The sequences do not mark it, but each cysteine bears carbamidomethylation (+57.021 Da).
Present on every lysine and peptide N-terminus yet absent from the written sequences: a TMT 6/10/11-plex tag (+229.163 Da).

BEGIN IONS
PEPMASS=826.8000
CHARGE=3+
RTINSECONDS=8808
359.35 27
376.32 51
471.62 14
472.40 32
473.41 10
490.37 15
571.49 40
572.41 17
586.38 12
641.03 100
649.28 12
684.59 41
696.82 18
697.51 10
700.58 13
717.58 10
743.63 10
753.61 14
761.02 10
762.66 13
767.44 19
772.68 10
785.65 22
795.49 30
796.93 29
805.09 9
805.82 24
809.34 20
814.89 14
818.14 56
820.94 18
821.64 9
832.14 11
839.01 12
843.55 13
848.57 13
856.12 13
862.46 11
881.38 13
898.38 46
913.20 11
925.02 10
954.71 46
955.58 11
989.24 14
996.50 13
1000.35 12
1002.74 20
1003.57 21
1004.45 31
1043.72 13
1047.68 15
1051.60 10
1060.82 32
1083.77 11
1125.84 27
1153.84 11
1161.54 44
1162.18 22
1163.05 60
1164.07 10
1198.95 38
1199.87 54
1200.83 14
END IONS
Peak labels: none made
Likeliest peptide: unassigned

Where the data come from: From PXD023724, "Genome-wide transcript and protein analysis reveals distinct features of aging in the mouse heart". Species sampled: Mus musculus. Conditions of this sample: strain: Diversity Outbred; material: heart; mixed in run: 10 mice of ages 6, 12 and 18 months, both sexes. enzyme=trypsin. MS instrument: Orbitrap Fusion | fragmentation: CID. Low-resolution MS/MS; allow 0.5 m/z on fragment masses.